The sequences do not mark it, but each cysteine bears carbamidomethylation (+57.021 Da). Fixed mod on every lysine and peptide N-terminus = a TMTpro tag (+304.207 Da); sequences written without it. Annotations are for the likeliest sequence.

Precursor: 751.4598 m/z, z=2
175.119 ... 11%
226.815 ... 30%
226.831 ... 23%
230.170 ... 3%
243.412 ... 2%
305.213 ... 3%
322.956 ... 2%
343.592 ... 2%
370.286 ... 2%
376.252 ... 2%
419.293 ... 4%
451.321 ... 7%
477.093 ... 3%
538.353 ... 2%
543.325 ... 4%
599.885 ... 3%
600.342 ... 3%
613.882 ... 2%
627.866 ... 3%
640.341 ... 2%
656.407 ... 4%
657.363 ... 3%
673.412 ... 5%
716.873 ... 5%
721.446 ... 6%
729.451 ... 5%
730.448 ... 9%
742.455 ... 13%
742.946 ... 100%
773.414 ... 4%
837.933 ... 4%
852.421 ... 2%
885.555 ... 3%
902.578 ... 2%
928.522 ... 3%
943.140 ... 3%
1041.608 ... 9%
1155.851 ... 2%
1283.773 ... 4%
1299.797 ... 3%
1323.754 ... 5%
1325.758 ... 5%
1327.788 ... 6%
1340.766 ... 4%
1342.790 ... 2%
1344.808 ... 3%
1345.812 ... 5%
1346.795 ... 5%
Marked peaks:
y1 +R: 175.119
y6: 600.342
y7 +G: 657.363
y10 +SAL: 928.522
y11 +L: 1041.608
b6: 902.578
b10^2: 613.882
b11 +T: 1327.788
y7-NH3: 640.341
b6-NH3: 885.555
parent-H2O^2: 742.455
parent-NH3^2: 742.946
intact tag: 305.213
Putative peptide: RLSALGPGGLTR - toss-up; alternatively RISALGPGGLTR - toss-up
These differ only by I and L, which have the same mass.
Observed mass: 1500.905 Da

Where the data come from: Sample source (organism): Bdellovibrio bacteriovorus HD100. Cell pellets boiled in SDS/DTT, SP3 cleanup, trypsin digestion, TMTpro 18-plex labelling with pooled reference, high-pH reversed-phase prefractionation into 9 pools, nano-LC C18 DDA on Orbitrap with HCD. Digestion enzyme: trypsin. Acquired on Orbitrap Fusion Lumos.